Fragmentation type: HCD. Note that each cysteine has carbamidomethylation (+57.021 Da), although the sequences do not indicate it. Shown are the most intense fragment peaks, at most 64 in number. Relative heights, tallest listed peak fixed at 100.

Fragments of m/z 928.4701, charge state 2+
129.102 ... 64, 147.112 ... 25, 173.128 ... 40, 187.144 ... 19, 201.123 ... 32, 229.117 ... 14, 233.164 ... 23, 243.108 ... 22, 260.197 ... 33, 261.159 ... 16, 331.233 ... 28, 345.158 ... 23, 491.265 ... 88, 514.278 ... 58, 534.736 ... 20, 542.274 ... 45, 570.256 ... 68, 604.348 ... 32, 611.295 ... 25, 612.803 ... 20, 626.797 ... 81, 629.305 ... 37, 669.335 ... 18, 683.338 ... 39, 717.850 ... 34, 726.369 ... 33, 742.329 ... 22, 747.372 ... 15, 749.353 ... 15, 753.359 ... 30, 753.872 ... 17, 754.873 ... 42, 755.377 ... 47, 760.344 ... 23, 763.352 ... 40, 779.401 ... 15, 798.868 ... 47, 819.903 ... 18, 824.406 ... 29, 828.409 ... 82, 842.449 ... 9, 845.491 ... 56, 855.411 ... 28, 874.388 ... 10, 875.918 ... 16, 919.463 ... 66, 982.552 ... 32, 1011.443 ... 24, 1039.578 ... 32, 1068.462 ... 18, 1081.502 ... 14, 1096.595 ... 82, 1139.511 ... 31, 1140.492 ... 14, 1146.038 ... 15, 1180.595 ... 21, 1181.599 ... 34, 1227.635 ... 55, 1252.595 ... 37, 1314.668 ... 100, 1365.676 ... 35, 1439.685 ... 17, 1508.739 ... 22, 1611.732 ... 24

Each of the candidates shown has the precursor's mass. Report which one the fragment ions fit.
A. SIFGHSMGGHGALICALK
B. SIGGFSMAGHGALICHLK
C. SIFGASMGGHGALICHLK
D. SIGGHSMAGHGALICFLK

Option: A; peptide: SIFGHSMGGHGALICALK.

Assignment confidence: very high
Peak identities: [(147.112, "y1"), (260.197, "y2"), (331.233, "y3"), (491.265, "y4"), (604.348, "y5"), (845.491, "y8"), (982.552, "y9"), (1039.578, "y10"), (1096.595, "y11"), (1227.635, "y12"), (1314.668, "y13"), (726.369, "y14++"), (1508.739, "y15"), (754.873, "y15++"), (828.409, "y16++"), (201.123, "b2"), (542.274, "b5"), (629.305, "b6"), (760.344, "b7"), (874.388, "b9"), (1011.443, "b10"), (1068.462, "b11"), (534.736, "b11++"), (1139.511, "b12"), (570.256, "b12++"), (1252.595, "b13"), (626.797, "b13++"), (1365.676, "b14"), (683.338, "b14++"), (763.352, "b15++"), (798.868, "b16++"), (855.411, "b17++"), (129.102, "y1-H2O"), (717.850, "y14-NH3++"), (819.903, "y16-NH3++"), (611.295, "b6-H2O"), (742.329, "b7-H2O"), (173.128, "a2"), (514.278, "a5"), (919.463, "precursor-H2O++"), (233.164, "internal IF-CO"), (261.159, "internal IF"), (345.158, "internal ICA"), (755.377, "y15++ M+1")]